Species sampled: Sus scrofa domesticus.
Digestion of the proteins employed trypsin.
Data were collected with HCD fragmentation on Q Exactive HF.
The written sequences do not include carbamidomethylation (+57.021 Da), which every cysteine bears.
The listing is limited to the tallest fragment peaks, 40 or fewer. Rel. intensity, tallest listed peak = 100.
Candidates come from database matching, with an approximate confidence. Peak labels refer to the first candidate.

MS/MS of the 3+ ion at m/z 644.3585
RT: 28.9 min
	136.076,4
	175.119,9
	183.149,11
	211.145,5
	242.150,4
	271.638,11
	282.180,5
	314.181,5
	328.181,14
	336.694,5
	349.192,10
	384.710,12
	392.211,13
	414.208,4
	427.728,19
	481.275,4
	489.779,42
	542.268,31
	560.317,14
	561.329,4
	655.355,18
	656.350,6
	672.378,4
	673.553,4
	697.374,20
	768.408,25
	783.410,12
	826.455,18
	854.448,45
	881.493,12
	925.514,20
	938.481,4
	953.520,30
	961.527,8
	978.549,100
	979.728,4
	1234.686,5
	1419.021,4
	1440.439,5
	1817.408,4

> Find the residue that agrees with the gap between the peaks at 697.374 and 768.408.
It works out to 71.034, which fits alanine (A) (residue mass 71.037).

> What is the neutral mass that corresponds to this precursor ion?
1930.054 Da, the result of (m/z minus 1.00728) times 3.

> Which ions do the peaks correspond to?
978.55 -> y9, 854.45 -> b7, 489.78 -> y9(2+), 542.27 -> b4, 953.52 -> b8, 768.41 -> y7, 697.37 -> y6, 427.73 -> b7(2+), 655.36 -> b5, 826.46 -> a7, 560.32 -> y5, 328.18 -> b5(2+), 392.21 -> b6(2+), 783.41 -> b6, 881.49 -> y8, 384.71 -> y7(2+), 271.64 -> b4(2+), 183.15 -> internal PL-CO, 349.19 -> y6(2+), 175.12 -> y1, 961.53 -> y9-NH3, 1234.69 -> b11, 282.18 -> internal PLA, 211.15 -> internal PL, 414.21 -> b3, 242.15 -> internal QI

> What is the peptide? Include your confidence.
RQEQIQAVPLAHSQAVR
Confidence: almost certain
Competing matches: nothing close

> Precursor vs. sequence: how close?
A theoretical m/z of 644.3572 puts the error at +2.1 ppm.

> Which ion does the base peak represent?
That's y9 at m/z 978.549, in other words the last 9 residues (PLAHSQAVR), charge 1+.

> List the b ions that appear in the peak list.
b3, b4, b5, b6, b7, b8 and b11.

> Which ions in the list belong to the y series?
y1, y5, y6, y7, y8 and y9.